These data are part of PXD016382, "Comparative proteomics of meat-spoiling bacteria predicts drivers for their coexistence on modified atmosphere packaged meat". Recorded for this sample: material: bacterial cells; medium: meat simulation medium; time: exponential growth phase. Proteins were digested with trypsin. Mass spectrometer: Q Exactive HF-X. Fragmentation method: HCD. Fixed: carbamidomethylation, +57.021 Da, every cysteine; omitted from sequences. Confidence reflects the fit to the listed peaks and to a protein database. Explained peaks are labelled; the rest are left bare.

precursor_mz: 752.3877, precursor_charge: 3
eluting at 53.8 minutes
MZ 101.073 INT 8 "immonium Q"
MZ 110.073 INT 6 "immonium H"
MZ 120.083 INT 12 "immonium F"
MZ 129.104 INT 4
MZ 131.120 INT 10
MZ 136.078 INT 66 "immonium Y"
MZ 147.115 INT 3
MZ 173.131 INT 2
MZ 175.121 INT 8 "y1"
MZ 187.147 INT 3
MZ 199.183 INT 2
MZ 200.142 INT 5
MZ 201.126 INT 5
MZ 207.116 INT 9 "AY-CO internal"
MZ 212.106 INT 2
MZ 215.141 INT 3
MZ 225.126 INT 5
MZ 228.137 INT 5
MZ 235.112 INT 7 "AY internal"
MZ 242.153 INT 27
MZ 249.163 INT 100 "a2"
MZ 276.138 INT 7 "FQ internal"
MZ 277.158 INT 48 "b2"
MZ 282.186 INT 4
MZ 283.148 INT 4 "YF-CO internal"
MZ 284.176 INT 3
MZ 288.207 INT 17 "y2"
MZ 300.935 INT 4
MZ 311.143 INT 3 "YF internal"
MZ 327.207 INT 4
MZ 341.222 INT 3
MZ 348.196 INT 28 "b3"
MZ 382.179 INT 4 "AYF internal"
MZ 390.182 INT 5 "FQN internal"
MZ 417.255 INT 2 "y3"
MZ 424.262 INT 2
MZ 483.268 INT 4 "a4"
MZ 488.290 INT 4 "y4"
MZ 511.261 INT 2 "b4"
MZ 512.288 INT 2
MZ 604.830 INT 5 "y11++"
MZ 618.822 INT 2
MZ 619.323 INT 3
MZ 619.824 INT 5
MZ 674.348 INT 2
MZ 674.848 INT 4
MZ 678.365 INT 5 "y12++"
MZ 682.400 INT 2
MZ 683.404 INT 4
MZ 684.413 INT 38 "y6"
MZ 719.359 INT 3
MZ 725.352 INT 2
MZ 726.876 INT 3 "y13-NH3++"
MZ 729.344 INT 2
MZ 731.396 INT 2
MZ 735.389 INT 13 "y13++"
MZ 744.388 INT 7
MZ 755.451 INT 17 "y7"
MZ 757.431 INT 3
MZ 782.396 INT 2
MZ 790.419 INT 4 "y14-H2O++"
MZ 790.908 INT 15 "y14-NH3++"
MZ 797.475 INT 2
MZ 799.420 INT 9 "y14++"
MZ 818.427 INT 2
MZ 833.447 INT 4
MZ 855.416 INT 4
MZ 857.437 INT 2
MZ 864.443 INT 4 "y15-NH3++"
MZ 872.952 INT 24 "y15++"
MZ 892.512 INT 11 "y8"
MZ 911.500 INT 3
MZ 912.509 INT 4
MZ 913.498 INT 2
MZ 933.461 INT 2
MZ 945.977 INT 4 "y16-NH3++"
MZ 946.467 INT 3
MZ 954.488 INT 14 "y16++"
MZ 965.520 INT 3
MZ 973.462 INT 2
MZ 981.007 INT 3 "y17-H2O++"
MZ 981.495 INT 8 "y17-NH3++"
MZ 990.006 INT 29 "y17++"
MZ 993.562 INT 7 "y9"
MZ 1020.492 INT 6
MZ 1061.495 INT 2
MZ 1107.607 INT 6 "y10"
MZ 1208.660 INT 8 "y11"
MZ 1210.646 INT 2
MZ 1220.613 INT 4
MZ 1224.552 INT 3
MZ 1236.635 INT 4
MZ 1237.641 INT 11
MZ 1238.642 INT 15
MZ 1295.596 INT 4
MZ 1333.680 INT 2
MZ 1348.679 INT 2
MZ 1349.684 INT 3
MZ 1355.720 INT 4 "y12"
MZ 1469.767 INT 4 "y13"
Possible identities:
1) YIAYFQNFTNTHAPVAELR - 99%
Calculated mass: 2254.1171 Da
Share of listed intensity explained: 71%
Bonds covered: 16 of 18
Taxon: Carnobacterium maltaromaticum
Neutral mass: 2254.141 Da
Order taken from the database: Y1-I2, P14-V15